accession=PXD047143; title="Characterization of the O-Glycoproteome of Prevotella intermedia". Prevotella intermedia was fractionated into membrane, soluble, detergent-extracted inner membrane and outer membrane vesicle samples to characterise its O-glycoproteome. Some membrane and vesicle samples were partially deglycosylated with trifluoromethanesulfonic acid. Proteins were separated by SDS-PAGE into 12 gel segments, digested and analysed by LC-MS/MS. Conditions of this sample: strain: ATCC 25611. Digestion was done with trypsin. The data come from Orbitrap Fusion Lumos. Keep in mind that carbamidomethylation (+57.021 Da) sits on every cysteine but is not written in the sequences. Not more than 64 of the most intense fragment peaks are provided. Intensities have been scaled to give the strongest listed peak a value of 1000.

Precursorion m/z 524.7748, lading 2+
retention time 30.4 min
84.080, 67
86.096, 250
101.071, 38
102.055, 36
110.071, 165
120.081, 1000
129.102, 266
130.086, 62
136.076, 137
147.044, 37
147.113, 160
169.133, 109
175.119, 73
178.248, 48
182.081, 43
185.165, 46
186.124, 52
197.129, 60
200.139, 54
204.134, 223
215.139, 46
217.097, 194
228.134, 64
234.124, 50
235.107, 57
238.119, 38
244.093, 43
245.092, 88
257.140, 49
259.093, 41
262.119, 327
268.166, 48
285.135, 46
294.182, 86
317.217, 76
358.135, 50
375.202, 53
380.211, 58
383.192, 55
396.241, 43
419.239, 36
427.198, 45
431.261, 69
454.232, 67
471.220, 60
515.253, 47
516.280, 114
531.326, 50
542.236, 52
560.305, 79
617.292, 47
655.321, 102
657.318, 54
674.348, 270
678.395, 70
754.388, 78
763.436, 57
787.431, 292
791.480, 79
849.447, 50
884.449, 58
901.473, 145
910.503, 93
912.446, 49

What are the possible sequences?
#1 FNLNENIGK [high, 99%]

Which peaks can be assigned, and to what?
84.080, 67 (K-NH3 immonium)
86.096, 250 (L/I immonium)
101.071, 38 (unknown)
102.055, 36 (E immonium)
110.071, 165 (unknown)
120.081, 1000 (F immonium)
129.102, 266 (y1-H2O)
130.086, 62 (y1-NH3)
136.076, 137 (unknown)
147.044, 37 (unknown)
147.113, 160 (y1)
169.133, 109 (unknown)
175.119, 73 (unknown)
178.248, 48 (unknown)
182.081, 43 (unknown)
185.165, 46 (unknown)
186.124, 52 (y2-H2O)
197.129, 60 (unknown)
200.139, 54 (NL-CO internal)
204.134, 223 (y2)
215.139, 46 (unknown)
217.097, 194 (unknown)
228.134, 64 (NL internal)
234.124, 50 (a2)
235.107, 57 (unknown)
238.119, 38 (unknown)
244.093, 43 (NE internal)
245.092, 88 (b2-NH3)
257.140, 49 (unknown)
259.093, 41 (unknown)
262.119, 327 (b2)
268.166, 48 (unknown)
285.135, 46 (unknown)
294.182, 86 (unknown)
317.217, 76 (y3)
358.135, 50 (NEN internal)
375.202, 53 (b3)
380.211, 58 (unknown)
383.192, 55 (unknown)
396.241, 43 (unknown)
419.239, 36 (unknown)
427.198, 45 (unknown)
431.261, 69 (y4)
454.232, 67 (unknown)
471.220, 60 (NLNE internal)
515.253, 47 (unknown)
516.280, 114 (unknown)
531.326, 50 (unknown)
542.236, 52 (unknown)
560.305, 79 (y5)
617.292, 47 (unknown)
655.321, 102 (unknown)
657.318, 54 (y6-NH3)
674.348, 270 (y6)
678.395, 70 (unknown)
754.388, 78 (unknown)
763.436, 57 (unknown)
787.431, 292 (y7)
791.480, 79 (unknown)
849.447, 50 (unknown)
884.449, 58 (y8-NH3)
901.473, 145 (y8)
910.503, 93 (unknown)
912.446, 49 (unknown)

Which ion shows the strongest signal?
You are looking at F immonium at m/z 120.081, which corresponds to the immonium ion of phenylalanine.

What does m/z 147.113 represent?
The peak at m/z 147.113 belongs to y1, i.e. the last residue (K), charge 1+.

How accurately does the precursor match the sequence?
The error is +0.1 ppm relative to the theoretical m/z of 524.7747.

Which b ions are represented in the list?
b2 and b3.